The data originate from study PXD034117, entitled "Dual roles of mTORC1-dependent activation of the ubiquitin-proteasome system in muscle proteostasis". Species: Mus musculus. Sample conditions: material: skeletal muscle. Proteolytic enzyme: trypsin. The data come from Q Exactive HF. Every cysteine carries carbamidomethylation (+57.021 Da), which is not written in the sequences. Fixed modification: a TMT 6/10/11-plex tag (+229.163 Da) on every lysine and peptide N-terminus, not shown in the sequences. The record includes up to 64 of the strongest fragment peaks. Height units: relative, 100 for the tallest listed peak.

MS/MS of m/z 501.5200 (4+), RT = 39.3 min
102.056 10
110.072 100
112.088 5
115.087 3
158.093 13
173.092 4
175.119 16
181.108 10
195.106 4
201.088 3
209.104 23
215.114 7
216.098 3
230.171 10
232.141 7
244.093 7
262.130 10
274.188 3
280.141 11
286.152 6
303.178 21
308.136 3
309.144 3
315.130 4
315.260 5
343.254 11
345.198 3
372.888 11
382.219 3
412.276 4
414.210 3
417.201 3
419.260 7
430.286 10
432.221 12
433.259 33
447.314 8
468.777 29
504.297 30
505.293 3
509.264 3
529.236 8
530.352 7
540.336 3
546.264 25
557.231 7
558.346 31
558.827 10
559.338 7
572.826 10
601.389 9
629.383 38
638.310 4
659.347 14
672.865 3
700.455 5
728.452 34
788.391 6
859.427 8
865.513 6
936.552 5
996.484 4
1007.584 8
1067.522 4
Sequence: ISQAVHAAHAEINEAGR - 90%
Calculated monoisotopic mass: 2002.0547 Da; Share of listed intensity explained: 88%; Cleavages seen: 16 of 16; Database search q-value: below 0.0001; Protein match: Ovalbumin (SERPINB14, P01012); Protein positions: 324-340; Species: Gallus gallus; Measured neutral mass: 2002.051 Da; Stretches of unproven order: none
Matched peaks:
y1: 175.119
y2: 232.141
y3: 303.178
y4: 432.221
y5: 546.264
y6: 659.347
y7: 788.391
y8: 859.427
y9: 996.484
y10: 1067.522
y12^2: 638.310
b1: 343.254
b2: 430.286
b3: 558.346
b4: 629.383
b5: 728.452
b6: 865.513
b6^2: 433.259
b7: 936.552
b7^2: 468.777
b8: 1007.584
b8^2: 504.297
b9^2: 572.826
b9^3: 382.219
b11^2: 672.865
y1-17: 158.093
y2-17: 215.114
y3-17: 286.152
y4-18: 414.210
y5-17: 529.236
b2-18: 412.276
b3-18: 540.336
a1: 315.260
a3: 530.352
a4: 601.389
a5: 700.455
internal-AE-28: 173.092
internal-HA-28: 181.108
internal-AE: 201.088
internal-HA: 209.104
internal-SQ: 216.098
internal-NE: 244.093
internal-HAA: 280.141
internal-NEA: 315.130
internal-HAAH: 417.201
imm(E): 102.056
imm(H): 110.072
imm(R-17): 112.088
intact tag: 230.171